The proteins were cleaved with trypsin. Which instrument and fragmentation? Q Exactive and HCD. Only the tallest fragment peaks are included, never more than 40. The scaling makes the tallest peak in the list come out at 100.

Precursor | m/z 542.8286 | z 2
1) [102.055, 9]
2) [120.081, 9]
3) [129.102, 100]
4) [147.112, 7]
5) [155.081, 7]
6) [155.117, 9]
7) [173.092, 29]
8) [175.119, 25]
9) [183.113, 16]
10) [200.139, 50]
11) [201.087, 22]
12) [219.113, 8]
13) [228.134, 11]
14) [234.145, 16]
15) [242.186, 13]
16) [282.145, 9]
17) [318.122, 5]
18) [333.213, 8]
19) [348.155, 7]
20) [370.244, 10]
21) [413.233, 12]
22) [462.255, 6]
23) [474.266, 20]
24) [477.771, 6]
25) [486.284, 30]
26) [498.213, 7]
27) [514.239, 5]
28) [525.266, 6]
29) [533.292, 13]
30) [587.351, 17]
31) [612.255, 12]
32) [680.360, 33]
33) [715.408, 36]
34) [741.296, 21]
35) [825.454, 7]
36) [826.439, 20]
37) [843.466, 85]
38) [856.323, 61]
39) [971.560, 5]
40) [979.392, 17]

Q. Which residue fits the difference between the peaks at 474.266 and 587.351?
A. The residue matching the gap of 113.085 is leucine or isoleucine (L/I), residue mass 113.084.

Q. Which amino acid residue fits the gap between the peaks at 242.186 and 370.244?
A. Subtraction gives 128.058, which matches the residue mass of glutamine (Q) (128.059).

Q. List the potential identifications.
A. IKQQIALDR
How sure: 99%

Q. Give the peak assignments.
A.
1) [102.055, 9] [?]
2) [120.081, 9] [?]
3) [129.102, 100] [?]
4) [147.112, 7] [?]
5) [155.081, 7] [?]
6) [155.117, 9] [?]
7) [173.092, 29] [?]
8) [175.119, 25] [y1]
9) [183.113, 16] [?]
10) [200.139, 50] [?]
11) [201.087, 22] [?]
12) [219.113, 8] [?]
13) [228.134, 11] [?]
14) [234.145, 16] [?]
15) [242.186, 13] [b2]
16) [282.145, 9] [?]
17) [318.122, 5] [?]
18) [333.213, 8] [?]
19) [348.155, 7] [?]
20) [370.244, 10] [b3]
21) [413.233, 12] [y7-H2O++]
22) [462.255, 6] [?]
23) [474.266, 20] [y4]
24) [477.771, 6] [y8-NH3++]
25) [486.284, 30] [y8++]
26) [498.213, 7] [?]
27) [514.239, 5] [?]
28) [525.266, 6] [?]
29) [533.292, 13] [?]
30) [587.351, 17] [y5]
31) [612.255, 12] [?]
32) [680.360, 33] [?]
33) [715.408, 36] [y6]
34) [741.296, 21] [?]
35) [825.454, 7] [y7-H2O]
36) [826.439, 20] [y7-NH3]
37) [843.466, 85] [y7]
38) [856.323, 61] [?]
39) [971.560, 5] [y8]
40) [979.392, 17] [?]
Likely also present: NLDENYC(cam)R, 2+, precursor 542.23. Ions: 228.134 is b2 | 498.213 is y3 | 612.255 is y4 | 741.296 is y5 | 856.323 is y6